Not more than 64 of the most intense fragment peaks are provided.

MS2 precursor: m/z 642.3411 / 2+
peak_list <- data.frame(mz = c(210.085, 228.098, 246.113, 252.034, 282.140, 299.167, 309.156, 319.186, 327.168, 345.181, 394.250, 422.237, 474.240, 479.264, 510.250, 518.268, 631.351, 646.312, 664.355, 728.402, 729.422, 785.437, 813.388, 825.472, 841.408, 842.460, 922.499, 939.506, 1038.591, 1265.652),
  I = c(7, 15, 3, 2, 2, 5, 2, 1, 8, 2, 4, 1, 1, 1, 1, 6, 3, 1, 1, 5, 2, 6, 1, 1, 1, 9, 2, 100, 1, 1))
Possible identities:
  GSTVPGGPIGGQTR | 0.90
Formula: C53H90N18O19
Calculated monoisotopic mass: 1282.6630 Da
Explained intensity: 82%
Bonds covered: 7 of 13
Protein: SURF1-like protein (XELAEV_18038369mg, A0A974C6S3)
Taxon: Xenopus laevis
Order taken from the database: G1-T3, G10-R14
Peak assignments: 228.098 = b3-H2O, 246.113 = b3, 309.156 = internal-PGGP, 327.168 = b4-H2O, 345.181 = b4, 479.264 = internal-PGGPIG, 518.268 = y5, 631.351 = y6, 728.402 = y7, 785.437 = y8, 842.460 = y9, 939.506 = y10, 1038.591 = y11

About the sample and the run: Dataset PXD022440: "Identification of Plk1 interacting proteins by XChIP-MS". Sample: Xenopus laevis. Experimental condition: material: chromatin immunoprecipitate from sperm nuclei replicated in egg extract; extract: formaldehyde cross-linked chromatin immunoprecipitation, in-gel tryptic digest. Protease: trypsin. Recorded on TripleTOF 4600.